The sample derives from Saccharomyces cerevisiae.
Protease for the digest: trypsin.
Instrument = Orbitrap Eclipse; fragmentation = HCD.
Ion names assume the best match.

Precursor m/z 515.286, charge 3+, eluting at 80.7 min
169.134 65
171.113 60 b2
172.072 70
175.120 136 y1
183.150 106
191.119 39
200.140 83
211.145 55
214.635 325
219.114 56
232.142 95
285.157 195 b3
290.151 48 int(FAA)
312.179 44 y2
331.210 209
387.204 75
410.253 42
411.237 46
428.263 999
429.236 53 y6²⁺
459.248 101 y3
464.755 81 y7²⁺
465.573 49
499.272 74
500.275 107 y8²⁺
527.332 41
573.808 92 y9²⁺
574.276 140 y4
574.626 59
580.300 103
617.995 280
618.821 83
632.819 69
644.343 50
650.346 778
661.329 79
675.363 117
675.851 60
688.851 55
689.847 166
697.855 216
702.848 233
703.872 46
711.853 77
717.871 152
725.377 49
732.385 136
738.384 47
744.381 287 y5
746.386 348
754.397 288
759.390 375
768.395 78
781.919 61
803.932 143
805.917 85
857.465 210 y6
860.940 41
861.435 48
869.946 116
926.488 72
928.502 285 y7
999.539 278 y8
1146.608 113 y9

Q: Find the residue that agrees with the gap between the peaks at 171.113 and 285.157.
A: The two peaks differ by 114.044; this matches asparagine (N), residue mass 114.043.

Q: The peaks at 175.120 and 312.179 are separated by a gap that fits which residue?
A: Delta = 137.059; match: histidine (H) (residue mass 137.059).

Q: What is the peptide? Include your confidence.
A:
* LGNLFAALK[Acetyl]DFHR, 99%

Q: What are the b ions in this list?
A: b2 and b3.

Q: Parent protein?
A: Clustered mitochondria protein 1 (CLU1, Q03690), residues 1154 to 1166.

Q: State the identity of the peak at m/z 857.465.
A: The peak at m/z 857.465 belongs to y6, i.e. the last 6 residues (LKDFHR), charge 1+.

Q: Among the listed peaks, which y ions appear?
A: y1, y2, y3, y4, y5, y6, y7, y8 and y9.